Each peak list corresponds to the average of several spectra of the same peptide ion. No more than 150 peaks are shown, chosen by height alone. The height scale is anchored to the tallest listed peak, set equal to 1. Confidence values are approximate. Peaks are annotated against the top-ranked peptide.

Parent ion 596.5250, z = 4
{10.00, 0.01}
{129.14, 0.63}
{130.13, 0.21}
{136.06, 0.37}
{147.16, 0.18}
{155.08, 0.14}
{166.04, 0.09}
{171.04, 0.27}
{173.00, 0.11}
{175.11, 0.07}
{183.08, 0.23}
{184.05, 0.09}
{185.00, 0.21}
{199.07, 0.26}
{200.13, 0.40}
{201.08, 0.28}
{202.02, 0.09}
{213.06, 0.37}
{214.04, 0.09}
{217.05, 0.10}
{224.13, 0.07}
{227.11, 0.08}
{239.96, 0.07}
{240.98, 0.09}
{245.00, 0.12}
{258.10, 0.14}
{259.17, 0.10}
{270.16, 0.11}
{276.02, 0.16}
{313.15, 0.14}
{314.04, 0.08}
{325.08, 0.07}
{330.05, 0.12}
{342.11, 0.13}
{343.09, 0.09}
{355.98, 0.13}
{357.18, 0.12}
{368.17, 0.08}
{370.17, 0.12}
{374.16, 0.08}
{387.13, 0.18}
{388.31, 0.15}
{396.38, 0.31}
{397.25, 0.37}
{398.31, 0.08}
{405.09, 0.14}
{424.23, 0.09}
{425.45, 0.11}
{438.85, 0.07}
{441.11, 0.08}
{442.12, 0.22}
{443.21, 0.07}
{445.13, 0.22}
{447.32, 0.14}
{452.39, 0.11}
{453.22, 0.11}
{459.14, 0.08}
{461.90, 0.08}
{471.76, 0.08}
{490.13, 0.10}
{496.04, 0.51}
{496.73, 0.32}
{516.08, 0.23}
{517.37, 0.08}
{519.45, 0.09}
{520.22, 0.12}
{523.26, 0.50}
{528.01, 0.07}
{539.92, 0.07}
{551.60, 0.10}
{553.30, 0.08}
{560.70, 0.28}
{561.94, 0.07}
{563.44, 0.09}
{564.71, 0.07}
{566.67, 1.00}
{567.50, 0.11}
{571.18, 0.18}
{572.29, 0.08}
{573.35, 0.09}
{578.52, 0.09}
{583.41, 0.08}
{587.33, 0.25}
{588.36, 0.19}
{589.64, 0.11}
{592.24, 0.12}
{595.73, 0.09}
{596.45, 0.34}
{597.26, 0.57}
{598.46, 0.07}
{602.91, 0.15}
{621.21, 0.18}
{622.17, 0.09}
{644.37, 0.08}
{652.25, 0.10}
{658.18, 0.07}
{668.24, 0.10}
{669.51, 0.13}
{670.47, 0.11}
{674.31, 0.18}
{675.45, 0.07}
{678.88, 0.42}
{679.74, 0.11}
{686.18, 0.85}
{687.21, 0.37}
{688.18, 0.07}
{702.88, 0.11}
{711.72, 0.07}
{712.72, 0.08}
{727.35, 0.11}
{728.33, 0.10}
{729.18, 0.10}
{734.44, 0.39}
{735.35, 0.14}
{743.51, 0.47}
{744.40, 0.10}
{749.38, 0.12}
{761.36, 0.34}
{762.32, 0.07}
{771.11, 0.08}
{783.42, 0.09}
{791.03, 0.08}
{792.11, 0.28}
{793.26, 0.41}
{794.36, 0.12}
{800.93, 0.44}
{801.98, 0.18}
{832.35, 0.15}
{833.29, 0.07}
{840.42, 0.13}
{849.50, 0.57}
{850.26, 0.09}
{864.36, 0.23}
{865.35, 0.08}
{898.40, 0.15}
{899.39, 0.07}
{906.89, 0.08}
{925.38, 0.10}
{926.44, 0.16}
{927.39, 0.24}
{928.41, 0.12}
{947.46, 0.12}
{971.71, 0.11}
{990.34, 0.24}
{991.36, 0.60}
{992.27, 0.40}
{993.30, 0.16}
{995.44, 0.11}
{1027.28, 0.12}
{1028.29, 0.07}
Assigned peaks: 129.14: y1-H2O, 136.06: Y immonium, 147.16: y1, 224.13: b2-H2O, 276.02: y2, 313.15: b3, 405.09: y3, 442.12: b4, 443.21: b4 isotope, 496.04: y12³⁺, 496.73: y8²⁺, 520.22: y4, 553.30: b5-H2O, 566.67: y14³⁺, 571.18: b5, 572.29: b5 isotope, 592.24: precursor-H2O⁴⁺, 621.21: y5, 622.17: y5 isotope, 678.88: y11²⁺, 686.18: b6, 687.21: b6 isotope, 743.51: y12²⁺, 749.38: y6, 783.42: b7, 800.93: y13²⁺, 849.50: y14²⁺, 864.36: y7, 865.35: y7 isotope, 898.40: b8, 899.39: b8 isotope, 906.89: y15²⁺, 971.71: y16²⁺
Proposed sequence: KLAEEDPDEYSNKDKTDEEK (prob. 99%)
Modified residues: none
Calculated mass: 2382.0711 Da
Share of listed intensity explained: 33%

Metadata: This sample is of Zea mays origin. The peptide ions were fragmented by HCD. Low-resolution MS/MS; allow 0.5 m/z on fragment masses.